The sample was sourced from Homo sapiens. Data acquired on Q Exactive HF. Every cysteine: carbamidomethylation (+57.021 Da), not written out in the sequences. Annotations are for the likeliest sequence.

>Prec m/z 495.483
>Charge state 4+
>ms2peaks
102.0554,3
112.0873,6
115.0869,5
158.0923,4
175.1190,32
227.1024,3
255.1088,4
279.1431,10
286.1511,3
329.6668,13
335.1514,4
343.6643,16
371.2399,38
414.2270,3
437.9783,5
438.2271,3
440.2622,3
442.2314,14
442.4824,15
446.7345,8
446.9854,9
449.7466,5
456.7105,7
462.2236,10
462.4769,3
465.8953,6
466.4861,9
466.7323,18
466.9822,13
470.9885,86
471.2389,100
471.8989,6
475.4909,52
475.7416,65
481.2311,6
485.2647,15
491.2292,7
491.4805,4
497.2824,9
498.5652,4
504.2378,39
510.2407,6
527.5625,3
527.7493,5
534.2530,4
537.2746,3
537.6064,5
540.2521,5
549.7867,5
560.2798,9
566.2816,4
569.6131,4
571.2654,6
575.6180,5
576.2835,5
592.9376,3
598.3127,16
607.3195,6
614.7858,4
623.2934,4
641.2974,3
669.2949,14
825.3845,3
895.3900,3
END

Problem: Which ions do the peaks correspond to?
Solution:
* 175.1190 = y1 +R
* 371.2399 = y3 +PV
* 534.2530 = y10²⁺
* 466.7323 = y16⁴⁺
* 279.1431 = b4²⁺
* 343.6643 = b5²⁺ +E
* 456.7105 = b7²⁺ +PE
* 527.7493 = b9²⁺ +AA
* 571.2654 = b10²⁺ +S
* 614.7858 = b11²⁺ +S
* 462.2236 = b12³⁺ +R
* 481.2311 = b13³⁺ +G
* 158.0923 = y1-NH3
* 440.2622 = y4-H3PO4
* 497.2824 = y5-H3PO4
* 414.2270 = y8-H3PO4²⁺
* 449.7466 = y9-H3PO4²⁺
* 485.2647 = y10-H3PO4²⁺
* 549.7867 = y11-H3PO4²⁺
* 598.3127 = y12-H3PO4²⁺
* 255.1088 = b2-NH3
* 540.2521 = b4-NH3
* 669.2949 = b5-NH3
* 335.1514 = b5-NH3²⁺
* 895.3900 = b7-NH3
* 470.9885 = precursor-H3PO4⁴⁺
* 491.2292 = precursor-NH3⁴⁺
* 227.1024 = int EP
* 286.1511 = int RE
* 102.0554 = immonium E
* 112.0873 = immonium R-NH3
* 466.9822 = y16⁴⁺ 13C
* 471.2389 = precursor-H3PO4⁴⁺ 13C
* 491.4805 = precursor-NH3⁴⁺ 13C

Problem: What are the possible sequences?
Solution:
* DREREPEAASSRGS[+79.9663]PVR 0.95